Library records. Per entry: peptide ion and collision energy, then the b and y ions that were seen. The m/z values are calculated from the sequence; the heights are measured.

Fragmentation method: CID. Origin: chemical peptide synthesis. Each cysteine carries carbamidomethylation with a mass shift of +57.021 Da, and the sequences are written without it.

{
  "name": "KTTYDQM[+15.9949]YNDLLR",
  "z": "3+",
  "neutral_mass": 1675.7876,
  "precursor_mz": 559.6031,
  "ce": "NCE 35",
  "mz": [1389.599, 1346.604, 1276.515, 1183.541, 1047.445, 940.456, 884.382, 793.420, 751.845, 737.346, 724.330, 695.303, 673.806, 638.761, 630.357, 609.288, 592.274, 581.248, 534.761, 524.226, 516.314, 494.261, 470.731, 442.695, 401.287, 397.214, 369.177, 331.198, 315.682, 305.148, 288.203, 230.150, 201.147, 175.119, 166.102],
  "rel_int": [2, 1, 2, 3, 52, 103, 268, 758, 89, 345, 194, 138, 142, 374, 999, 287, 133, 248, 177, 343, 676, 175, 423, 621, 304, 247, 86, 53, 66, 16, 190, 80, 9, 114, 4],
  "annotation": ["b11", "y10", "b10", "y9", "b8", "y7", "b7", "y6", "b12++", "b6", "y11++", "b11++", "y10++", "b10++", "y5", "b5", "y9++", "b9++", "y8++", "b8++", "y4", "b4", "y7++", "b7++", "y3", "y6++", "b6++", "b3", "y5++", "b5++", "y2", "b2", "y3++", "y1", "b3++"]
}

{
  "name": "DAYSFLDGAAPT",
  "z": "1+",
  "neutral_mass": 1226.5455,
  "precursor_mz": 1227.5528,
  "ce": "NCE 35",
  "mz": [1112.526, 1108.495, 1041.489, 1011.442, 940.405, 878.425, 869.368, 812.346, 791.393, 697.319, 644.325, 584.235, 531.241, 437.167, 416.214, 350.135],
  "rel_int": [1, 41, 16, 999, 203, 24, 37, 48, 19, 40, 47, 7, 34, 1, 1, 1],
  "annotation": ["y11", "b11", "y10", "b10", "b9", "y9", "b8", "b7", "y8", "b6", "y7", "b5", "y6", "b4", "y5", "b3"]
}

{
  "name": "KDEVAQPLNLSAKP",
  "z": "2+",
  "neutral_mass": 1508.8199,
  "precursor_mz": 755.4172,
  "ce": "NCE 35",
  "mz": [1394.764, 1381.732, 1266.705, 1266.669, 1195.632, 1137.663, 1108.600, 1038.594, 995.516, 967.557, 881.473, 839.499, 768.389, 742.446, 697.886, 691.370, 671.336, 633.856, 633.838, 629.362, 598.320, 569.335, 554.803, 543.277, 515.319, 498.261, 484.282, 472.240, 441.240, 420.253, 402.235, 373.172, 315.203, 244.166, 244.129],
  "rel_int": [100, 100, 999, 999, 202, 75, 225, 257, 137, 119, 172, 721, 17, 38, 330, 101, 869, 60, 60, 68, 55, 44, 52, 185, 72, 30, 39, 106, 19, 9, 56, 43, 49, 86, 86],
  "annotation": ["b13", "y13", "y12", "b12", "b11", "y11", "b10", "y10", "b9", "y9", "b8", "y8", "b7", "y7", "b13++", "y13++", "b6", "y12++", "b12++", "y6", "b11++", "y11++", "b10++", "b5", "y5", "b9++", "y9++", "b4", "b8++", "y8++", "y4", "b3", "y3", "y2", "b2"]
}

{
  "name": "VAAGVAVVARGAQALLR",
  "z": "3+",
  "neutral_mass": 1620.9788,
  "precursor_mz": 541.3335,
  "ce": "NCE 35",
  "mz": [1221.706, 1022.611, 894.552, 884.542, 761.962, 738.451, 728.441, 726.444, 724.441, 690.925, 671.420, 667.414, 662.415, 612.880, 611.357, 600.383, 577.362, 575.838, 568.345, 527.828, 511.809, 478.293, 476.290, 472.324, 469.277, 447.780, 442.775, 401.287, 398.240, 336.214, 299.171, 288.203, 242.150, 236.666, 201.147, 175.119, 171.113],
  "rel_int": [1, 4, 3, 1, 136, 15, 40, 999, 11, 238, 12, 23, 85, 503, 28, 25, 135, 14, 23, 87, 48, 61, 11, 21, 37, 47, 34, 13, 88, 1, 36, 7, 19, 3, 18, 4, 37],
  "annotation": ["b14", "b12", "b10", "y8", "y16++", "b9", "y7", "y15++", "b16++", "y14++", "y6", "b8", "y13++", "y12++", "b14++", "y5", "y11++", "b13++", "b7", "y10++", "b12++", "y9++", "b11++", "y4", "b6", "b10++", "y8++", "y3", "b5", "y6++", "b4", "y2", "b3", "y4++", "y3++", "y1", "b2"]
}

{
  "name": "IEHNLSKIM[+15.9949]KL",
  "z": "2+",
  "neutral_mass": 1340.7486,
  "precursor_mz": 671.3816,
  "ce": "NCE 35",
  "mz": [1210.661, 1082.566, 962.570, 935.531, 848.527, 822.447, 735.443, 694.352, 648.411, 614.840, 607.320, 605.834, 550.318, 541.787, 520.316, 494.236, 481.789, 468.269, 424.767, 407.232, 380.193, 368.225, 304.164, 260.197, 243.134],
  "rel_int": [5, 150, 212, 64, 111, 66, 191, 55, 239, 457, 398, 908, 999, 331, 117, 127, 36, 32, 25, 44, 143, 29, 16, 124, 35],
  "annotation": ["b10", "b9", "y8", "b8", "y7", "b7", "y6", "b6", "y5", "y10++", "b5", "b10++", "y9++", "b9++", "y4", "b4", "y8++", "b8++", "y7++", "y3", "b3", "y6++", "b5++", "y2", "b2"]
}

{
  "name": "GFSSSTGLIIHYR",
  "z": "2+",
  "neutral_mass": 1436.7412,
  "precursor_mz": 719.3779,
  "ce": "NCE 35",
  "mz": [1263.637, 1233.659, 1146.627, 1100.573, 1059.595, 972.562, 963.515, 871.515, 850.430, 814.493, 737.346, 701.409, 632.322, 624.262, 617.333, 588.325, 573.817, 567.241, 530.301, 486.785, 475.241, 466.193, 436.261, 379.161, 338.182, 292.129, 205.097],
  "rel_int": [55, 42, 37, 89, 92, 185, 52, 313, 64, 121, 39, 999, 24, 33, 213, 344, 77, 20, 39, 29, 305, 16, 17, 8, 87, 14, 3],
  "annotation": ["b12", "y11", "y10", "b11", "y9", "y8", "b10", "y7", "b9", "y6", "b8", "y5", "b12++", "b7", "y11++", "y4", "y10++", "b6", "y9++", "y8++", "y3", "b5", "y7++", "b4", "y2", "b3", "b2"]
}

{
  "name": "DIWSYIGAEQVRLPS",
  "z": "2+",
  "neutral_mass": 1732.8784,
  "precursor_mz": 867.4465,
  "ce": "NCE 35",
  "mz": [1531.790, 1505.775, 1418.706, 1319.695, 1262.605, 1232.663, 1163.537, 1069.600, 1035.478, 956.516, 906.436, 899.495, 835.398, 828.457, 814.925, 778.377, 766.399, 753.391, 709.857, 699.415, 665.293, 660.351, 571.356, 535.304, 502.230, 478.762, 472.288, 450.251, 415.198, 316.187],
  "rel_int": [999, 7, 336, 43, 683, 50, 167, 145, 154, 451, 103, 101, 125, 197, 362, 325, 566, 211, 761, 179, 94, 10, 296, 11, 26, 3, 779, 3, 30, 133],
  "annotation": ["b13", "y13", "b12", "y12", "b11", "y11", "b10", "y10", "b9", "y9", "b8", "y8", "b7", "y7", "b14++", "b6", "b13++", "y13++", "b12++", "y6", "b5", "y12++", "y5", "y10++", "b4", "y9++", "y4", "y8++", "b3", "y3"]
}